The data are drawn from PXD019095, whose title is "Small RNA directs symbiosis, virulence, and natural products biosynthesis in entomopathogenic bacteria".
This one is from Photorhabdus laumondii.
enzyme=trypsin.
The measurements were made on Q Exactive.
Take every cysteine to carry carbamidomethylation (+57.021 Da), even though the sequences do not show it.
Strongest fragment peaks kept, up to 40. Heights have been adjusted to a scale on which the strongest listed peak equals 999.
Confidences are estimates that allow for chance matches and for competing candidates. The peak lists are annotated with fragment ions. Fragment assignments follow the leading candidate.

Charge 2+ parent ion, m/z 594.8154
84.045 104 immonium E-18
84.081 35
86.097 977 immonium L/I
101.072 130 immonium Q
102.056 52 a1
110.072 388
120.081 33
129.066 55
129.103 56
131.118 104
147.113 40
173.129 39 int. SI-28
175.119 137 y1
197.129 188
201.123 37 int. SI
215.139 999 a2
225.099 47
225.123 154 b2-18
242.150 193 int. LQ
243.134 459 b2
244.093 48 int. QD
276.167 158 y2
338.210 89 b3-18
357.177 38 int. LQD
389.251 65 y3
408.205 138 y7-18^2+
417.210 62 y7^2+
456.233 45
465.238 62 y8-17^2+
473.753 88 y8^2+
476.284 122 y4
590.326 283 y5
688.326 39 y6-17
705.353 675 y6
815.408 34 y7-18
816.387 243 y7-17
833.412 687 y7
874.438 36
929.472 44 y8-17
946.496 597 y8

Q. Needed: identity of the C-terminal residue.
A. Arginine, written R.

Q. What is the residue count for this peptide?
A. Its length is 10 residues.

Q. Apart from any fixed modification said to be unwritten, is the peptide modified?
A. No, none.

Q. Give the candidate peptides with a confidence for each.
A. EILQDNSITR [secure, 99%]